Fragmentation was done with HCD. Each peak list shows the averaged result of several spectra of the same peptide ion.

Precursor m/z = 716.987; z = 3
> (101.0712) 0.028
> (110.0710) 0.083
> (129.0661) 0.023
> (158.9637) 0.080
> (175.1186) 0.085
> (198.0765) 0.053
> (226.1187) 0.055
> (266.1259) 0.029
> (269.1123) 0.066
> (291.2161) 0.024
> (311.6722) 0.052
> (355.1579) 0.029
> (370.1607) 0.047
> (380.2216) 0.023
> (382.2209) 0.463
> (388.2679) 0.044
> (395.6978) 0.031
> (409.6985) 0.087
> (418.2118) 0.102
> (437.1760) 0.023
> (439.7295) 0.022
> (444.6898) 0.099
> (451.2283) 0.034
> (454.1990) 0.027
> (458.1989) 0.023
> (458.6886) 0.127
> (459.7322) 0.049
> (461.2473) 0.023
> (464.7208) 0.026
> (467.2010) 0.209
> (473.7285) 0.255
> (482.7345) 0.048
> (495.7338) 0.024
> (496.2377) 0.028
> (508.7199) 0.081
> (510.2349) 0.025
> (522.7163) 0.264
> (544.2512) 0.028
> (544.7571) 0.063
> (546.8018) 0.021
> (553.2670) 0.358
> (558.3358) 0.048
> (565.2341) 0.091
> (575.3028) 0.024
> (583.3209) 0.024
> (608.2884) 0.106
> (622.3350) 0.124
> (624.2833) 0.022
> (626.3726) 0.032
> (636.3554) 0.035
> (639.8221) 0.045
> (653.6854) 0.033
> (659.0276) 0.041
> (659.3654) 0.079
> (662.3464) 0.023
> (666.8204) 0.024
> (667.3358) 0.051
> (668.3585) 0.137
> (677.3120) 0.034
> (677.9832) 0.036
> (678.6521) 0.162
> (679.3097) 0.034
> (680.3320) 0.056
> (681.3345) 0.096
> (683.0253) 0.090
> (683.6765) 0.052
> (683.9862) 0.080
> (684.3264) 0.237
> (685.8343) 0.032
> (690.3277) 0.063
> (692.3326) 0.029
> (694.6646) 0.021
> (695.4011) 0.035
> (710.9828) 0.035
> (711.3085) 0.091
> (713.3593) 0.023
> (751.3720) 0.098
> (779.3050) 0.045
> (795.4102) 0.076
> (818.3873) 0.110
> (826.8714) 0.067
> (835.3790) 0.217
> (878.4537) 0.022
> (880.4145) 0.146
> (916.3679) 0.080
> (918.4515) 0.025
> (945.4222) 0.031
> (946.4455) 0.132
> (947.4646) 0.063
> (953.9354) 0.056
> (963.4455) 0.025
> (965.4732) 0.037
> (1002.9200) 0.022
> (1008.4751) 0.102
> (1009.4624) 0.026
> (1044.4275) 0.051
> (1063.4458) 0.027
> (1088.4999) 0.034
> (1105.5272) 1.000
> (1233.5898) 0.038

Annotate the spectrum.
  1105.5272 y9
  382.2209 b3-H3PO4
  553.2670 y9++
  522.7163 b8++
  473.7285 b8-H3PO4++
  684.3264 parent-H3PO4+++
  835.3790 y14++
  880.4145 y7
  946.4455 b8-H3PO4
  458.6886 b7++
  818.3873 b7-H3PO4
  608.2884 y10-H2O++
  1008.4751 y8
  751.3720 y6
  681.3345 b6-H3PO4
  565.2341 internal PSDHQ
  711.3085 parent-NH3+++
  409.6985 b7-H3PO4++
  175.1186 y1
  110.0710 H immonium
  916.3679 b7
  826.8714 y14-NH3++
  947.4646 b8-H3PO4 iso1
  544.7571 y9-NH3++
  680.3320 y5
  226.1187 y3++
  1044.4275 b8
  779.3050 b6
  1233.5898 y10
  710.9828 parent-H2O+++
  1088.4999 y9-NH3
  451.2283 y3
  677.3120 y11-NH3++
  266.1259 internal HQ
  355.1579 internal PQE
  101.0712 Q immonium
  496.2377 y8-H2O++ iso1
  1009.4624 y8 iso1
  495.7338 y8-H2O++
  437.1760 internal PSDH

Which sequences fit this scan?
(itraq4)-PGT(ph)PSDHQPQEATQFER
Estimated confidence: very high

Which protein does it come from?
GRB10-interacting GYF protein 2 (Gigyf2, Q6Y7W8), residues 381 to 397.

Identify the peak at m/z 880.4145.
m/z 880.4145 is due to y7, that is, the last 7 residues (EATQFER), charge 1+.

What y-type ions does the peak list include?
y1, y3, y5, y6, y7, y8, y9, y10 and y14.

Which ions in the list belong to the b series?
b6, b7 and b8.